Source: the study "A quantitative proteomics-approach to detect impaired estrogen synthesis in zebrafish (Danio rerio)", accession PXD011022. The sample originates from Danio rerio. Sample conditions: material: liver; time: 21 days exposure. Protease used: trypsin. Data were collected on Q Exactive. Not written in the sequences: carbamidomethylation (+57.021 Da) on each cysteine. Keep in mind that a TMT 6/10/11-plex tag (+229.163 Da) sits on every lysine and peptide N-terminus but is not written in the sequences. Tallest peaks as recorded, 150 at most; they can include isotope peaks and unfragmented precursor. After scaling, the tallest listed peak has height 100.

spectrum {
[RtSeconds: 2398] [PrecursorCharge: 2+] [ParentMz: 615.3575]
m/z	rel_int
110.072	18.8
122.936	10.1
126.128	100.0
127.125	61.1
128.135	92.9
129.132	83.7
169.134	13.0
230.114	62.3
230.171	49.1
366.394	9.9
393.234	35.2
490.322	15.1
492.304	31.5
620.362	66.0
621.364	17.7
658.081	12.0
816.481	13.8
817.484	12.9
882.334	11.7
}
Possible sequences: {"YVQPVALPN": "high, 99%"}
Elemental formula: C55[13C]4H93N12[15N]O15
Precursor mass error: -1.2 ppm
Bond coverage: 5 of 8
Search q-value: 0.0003
Neutral mass: 1228.700 Da
Termini: one end was not made by the enzyme
Matched peaks: reporter at 126.128; reporter at 127.125; reporter at 128.135; reporter at 129.132; y_2 at 230.114; intact tag at 230.171; b_1 at 393.234; b_2 at 492.304; b_3 at 620.362; b_3 isotope at 621.364; b_5 at 816.481; b_5 isotope at 817.484